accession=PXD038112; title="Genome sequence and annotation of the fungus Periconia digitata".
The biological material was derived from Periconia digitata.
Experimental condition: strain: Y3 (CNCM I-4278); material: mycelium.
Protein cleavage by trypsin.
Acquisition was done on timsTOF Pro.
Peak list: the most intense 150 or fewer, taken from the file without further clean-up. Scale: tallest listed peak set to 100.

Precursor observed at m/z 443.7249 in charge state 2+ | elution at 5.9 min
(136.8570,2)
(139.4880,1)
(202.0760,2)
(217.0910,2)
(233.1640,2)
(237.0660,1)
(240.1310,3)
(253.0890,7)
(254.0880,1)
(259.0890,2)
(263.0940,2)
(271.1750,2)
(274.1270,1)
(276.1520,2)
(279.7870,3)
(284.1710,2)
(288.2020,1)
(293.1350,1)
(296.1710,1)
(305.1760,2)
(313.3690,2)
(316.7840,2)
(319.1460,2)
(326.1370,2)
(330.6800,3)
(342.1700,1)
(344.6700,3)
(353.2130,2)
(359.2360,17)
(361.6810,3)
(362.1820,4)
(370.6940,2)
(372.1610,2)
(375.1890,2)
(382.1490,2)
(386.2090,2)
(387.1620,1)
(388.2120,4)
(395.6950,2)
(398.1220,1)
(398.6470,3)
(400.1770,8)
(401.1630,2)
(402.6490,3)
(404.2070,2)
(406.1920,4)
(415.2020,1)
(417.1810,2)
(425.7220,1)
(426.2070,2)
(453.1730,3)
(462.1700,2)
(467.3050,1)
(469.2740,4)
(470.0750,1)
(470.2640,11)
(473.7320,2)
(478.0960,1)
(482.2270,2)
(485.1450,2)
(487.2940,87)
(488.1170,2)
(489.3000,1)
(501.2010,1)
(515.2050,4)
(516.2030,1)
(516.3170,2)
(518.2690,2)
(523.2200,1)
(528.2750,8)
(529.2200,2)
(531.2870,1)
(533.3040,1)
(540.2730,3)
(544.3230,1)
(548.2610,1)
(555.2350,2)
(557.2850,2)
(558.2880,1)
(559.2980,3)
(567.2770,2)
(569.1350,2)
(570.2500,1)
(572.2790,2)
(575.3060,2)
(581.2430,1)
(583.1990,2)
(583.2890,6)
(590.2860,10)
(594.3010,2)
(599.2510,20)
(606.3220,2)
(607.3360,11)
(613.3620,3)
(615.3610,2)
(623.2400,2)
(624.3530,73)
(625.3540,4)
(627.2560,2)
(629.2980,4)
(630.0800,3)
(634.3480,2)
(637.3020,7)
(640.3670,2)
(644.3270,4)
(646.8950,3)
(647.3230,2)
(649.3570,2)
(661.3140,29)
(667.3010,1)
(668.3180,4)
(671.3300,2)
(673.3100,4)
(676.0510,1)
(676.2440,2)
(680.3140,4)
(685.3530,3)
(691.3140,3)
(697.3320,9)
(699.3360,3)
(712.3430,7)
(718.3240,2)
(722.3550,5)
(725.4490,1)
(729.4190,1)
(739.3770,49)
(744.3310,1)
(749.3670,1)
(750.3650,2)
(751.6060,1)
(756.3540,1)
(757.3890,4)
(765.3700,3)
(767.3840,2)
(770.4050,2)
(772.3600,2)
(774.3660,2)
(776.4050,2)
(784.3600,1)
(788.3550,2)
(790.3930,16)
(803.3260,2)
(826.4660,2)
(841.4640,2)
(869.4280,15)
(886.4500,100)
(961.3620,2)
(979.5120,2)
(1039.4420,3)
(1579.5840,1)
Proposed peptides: {"FDHQALR": "99%"}
PTMs: none; Elemental formula: C39H59N13O11; Precursor error: -11.8 ppm; Explained intensity: 51%; Backbone bonds with an ion: 5 of 6; Peptide ends: one end was not made by the enzyme
Interpreted peaks:
253.0890 internal DH
271.1750 y2-NH3+
288.2020 y2+
359.2360 y3+
361.6810 y6-NH3++
372.1610 a3+
382.1490 b3-H2O+
470.2640 y4-NH3+
487.2940 y4+
581.2430 b5-H2O+
599.2510 b5+
624.3530 y5+
625.3540 y5+ M+1
722.3550 y6-NH3+
739.3770 y6+
886.4500 precursor+